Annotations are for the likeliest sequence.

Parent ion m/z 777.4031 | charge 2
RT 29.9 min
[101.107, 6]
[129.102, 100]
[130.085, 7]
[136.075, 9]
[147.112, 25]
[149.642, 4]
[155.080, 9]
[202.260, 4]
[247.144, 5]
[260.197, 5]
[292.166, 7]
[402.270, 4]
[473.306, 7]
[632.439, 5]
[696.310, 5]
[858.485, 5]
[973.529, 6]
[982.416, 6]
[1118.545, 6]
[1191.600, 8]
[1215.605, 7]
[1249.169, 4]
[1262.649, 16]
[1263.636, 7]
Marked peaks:
ion	m/z
y1	147.112
y2	260.197
y4	402.270
y5	473.306
y10	973.529
y12	1191.600
y13	1262.649
b2	292.166
b6	696.310
b9	982.416
y1-H2O	129.102
y1-NH3	130.085
a1	101.107
imm. Y	136.075
Best candidate: KYASMDSAQVAAALK (confidence 0.99)
PTMs: none; Molecular formula: C67H112N18O22S; Monoisotopic mass: 1552.7919 Da; Error: -0.2 ppm; Intensity explained: 79%; Bonds covered: 9 of 14; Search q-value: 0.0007; Measured neutral mass: 1552.792 Da

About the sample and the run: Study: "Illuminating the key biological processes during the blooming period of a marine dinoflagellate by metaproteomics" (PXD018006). Taxon: Prorocentrum donghaiense. Experimental condition: material: cells (field phytoplankton); setting: coastal sea, dinoflagellate bloom area; extract: tryptic peptides, high-pH reversed-phase fraction. Proteolysis was carried out with trypsin. The spectra come from Q Exactive HF, and fragmentation was by HCD.